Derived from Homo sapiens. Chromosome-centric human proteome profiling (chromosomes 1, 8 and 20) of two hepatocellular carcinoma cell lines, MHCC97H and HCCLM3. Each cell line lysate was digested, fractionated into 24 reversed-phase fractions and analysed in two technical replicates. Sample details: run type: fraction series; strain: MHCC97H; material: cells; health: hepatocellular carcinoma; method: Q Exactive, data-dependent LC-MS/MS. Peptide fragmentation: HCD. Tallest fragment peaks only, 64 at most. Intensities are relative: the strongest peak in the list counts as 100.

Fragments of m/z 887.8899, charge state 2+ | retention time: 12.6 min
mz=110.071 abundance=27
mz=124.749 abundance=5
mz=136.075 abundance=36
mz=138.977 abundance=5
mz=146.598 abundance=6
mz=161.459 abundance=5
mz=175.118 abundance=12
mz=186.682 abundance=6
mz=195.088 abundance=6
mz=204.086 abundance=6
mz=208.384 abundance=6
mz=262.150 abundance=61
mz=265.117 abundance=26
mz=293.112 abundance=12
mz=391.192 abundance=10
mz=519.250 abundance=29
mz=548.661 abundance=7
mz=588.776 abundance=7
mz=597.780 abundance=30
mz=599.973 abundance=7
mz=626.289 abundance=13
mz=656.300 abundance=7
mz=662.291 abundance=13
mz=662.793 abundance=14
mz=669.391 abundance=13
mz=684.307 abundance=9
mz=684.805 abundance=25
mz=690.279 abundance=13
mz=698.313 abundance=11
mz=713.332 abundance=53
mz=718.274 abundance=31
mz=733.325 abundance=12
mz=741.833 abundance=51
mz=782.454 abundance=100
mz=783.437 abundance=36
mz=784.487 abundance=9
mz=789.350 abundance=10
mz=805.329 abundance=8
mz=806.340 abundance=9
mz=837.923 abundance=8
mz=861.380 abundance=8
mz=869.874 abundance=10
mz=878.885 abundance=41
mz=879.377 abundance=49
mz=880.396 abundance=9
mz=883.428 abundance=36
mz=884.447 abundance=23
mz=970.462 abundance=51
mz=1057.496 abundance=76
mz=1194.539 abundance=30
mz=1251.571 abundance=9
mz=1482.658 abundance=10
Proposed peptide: YESGSGHSSGLGHQESR
Confidence in the match: high
Modified residues: none | Molecular formula: C71H107N25O29 | Explained intensity: 68% | Bonds covered: 13 of 16 | Species: Homo sapiens | Stretches of unproven order: Y1-E2, G4-S5, G10-L11
Fragment annotation:
m/z 110.071: immonium H
m/z 136.075: immonium Y
m/z 175.118: y1
m/z 195.088: GH internal
m/z 262.150: y2
m/z 265.117: a2
m/z 293.112: b2
m/z 391.192: y3
m/z 519.250: y4
m/z 588.776: y11-H2O++
m/z 597.780: y11++
m/z 626.289: y12++
m/z 656.300: y5
m/z 690.279: a7
m/z 698.313: y14++
m/z 713.332: y6
m/z 718.274: b7
m/z 733.325: y15-NH3++
m/z 741.833: y15++
m/z 878.885: precursor-H2O++
m/z 879.377: precursor-NH3++
m/z 883.428: y8
m/z 970.462: y9
m/z 1057.496: y10
m/z 1194.539: y11
m/z 1251.571: y12
m/z 1482.658: y15